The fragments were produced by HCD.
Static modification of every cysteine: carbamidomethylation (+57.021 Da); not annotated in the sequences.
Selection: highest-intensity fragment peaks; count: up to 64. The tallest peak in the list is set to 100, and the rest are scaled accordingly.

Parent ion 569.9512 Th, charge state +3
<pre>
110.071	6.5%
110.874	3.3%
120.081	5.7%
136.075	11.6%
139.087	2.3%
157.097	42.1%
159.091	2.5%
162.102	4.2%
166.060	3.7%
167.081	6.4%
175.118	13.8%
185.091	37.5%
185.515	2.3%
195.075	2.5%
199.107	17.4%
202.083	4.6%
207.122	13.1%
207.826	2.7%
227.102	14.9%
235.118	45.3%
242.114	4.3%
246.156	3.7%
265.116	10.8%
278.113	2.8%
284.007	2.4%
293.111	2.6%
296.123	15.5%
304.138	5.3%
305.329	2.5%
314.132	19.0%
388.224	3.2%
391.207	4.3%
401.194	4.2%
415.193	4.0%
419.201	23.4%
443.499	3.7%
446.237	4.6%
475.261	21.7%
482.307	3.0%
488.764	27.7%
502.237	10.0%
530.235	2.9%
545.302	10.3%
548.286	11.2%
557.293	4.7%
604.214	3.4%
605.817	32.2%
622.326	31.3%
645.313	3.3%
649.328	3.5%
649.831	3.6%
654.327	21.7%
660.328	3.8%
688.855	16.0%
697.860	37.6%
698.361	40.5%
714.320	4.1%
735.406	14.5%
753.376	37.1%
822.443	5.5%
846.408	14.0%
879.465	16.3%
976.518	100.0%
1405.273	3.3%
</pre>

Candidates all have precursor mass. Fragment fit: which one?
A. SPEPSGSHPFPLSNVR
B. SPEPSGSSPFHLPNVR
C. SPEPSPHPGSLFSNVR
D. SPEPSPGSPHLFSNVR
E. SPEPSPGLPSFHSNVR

The answer is SPEPSPHPGSLFSNVR, option C. The matched b and y ions number 8 for A, 7 for B, 16 for C, 11 for D and 10 for E.

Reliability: 99%
Matched peaks:
110.071,immonium H
120.081,immonium F
157.097,a2
167.081,b2-18
175.118,y1
185.091,b2
199.107,int PE-28
202.083,int SN
207.122,int PH-28
227.102,int PE
235.118,int PH
242.114,int PGS
296.123,b3-18
314.132,b3
388.224,y3
415.193,b8(2+)
419.201,int PSPH
475.261,y4
488.764,y9(2+)
548.286,y10-18(2+)
557.293,y10(2+)
605.817,y11(2+)
622.326,y5
649.328,y12(2+)
649.831,y12(2+)+i
688.855,y13-18(2+)
697.860,y13(2+)
698.361,y13(2+)+i
714.320,b7-18
735.406,y6
753.376,y14-18(2+)
822.443,y7
879.465,y8
976.518,y9